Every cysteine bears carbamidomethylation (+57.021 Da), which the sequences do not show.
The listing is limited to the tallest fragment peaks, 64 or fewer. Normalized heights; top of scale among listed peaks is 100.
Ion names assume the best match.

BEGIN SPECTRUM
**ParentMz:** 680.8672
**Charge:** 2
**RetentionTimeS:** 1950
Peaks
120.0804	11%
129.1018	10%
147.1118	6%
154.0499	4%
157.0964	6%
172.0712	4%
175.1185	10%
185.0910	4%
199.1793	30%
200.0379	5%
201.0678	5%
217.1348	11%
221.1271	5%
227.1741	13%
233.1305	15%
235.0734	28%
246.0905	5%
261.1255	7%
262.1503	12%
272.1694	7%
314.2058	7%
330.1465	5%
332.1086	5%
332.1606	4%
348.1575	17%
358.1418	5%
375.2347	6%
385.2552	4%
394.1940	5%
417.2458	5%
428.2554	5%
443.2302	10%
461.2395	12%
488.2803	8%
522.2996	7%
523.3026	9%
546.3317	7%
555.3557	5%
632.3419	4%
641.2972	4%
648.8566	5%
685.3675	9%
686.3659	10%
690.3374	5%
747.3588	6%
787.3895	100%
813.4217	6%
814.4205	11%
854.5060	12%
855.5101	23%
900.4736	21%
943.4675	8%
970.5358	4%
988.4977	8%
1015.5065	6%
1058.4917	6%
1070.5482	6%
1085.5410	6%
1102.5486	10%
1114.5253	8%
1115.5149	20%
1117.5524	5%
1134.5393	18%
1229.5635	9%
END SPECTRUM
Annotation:
y1 147.1118
y5 417.2458
y6 488.2803
y8 690.3374
y9 787.3895
y9++ 394.1940
y10 900.4736
y12 1134.5393
b2 227.1741
b3 314.2058
b4 461.2395
b10 1015.5065
y1-H2O 129.1018
y12-CH4SO 1070.5482
b4-H2O 443.2302
a2 199.1793
parent-CH4SO++ 648.8566
int LSM(+15.99)-H2O 330.1465
int LSM(+15.99) 348.1575
Top candidate: LLSM(+15.99)LPSDAAAGAK
Certainty: probable, 90%
Lower-ranked matches: none found
Mods: oxidation on M4 | Formula: C58H101N15O20S | Share of listed intensity explained: 44% | Bond coverage: 9 of 13 | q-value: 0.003 | Protein: ArgoN domain-containing protein (CELE_Y66D12A.19, Q95PZ6) | Position in protein: 95-108 | Observed mass: 1359.720 Da

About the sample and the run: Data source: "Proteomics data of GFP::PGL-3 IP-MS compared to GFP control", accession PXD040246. Sample organism: Caenorhabditis elegans. Experimental condition: material: embryos; treatment: heat stress (26 °C); extract: GFP-Trap immunoprecipitation. Cleaved with trypsin. Mass spectrometer: Orbitrap Exploris 480. Fragmentation method: HCD.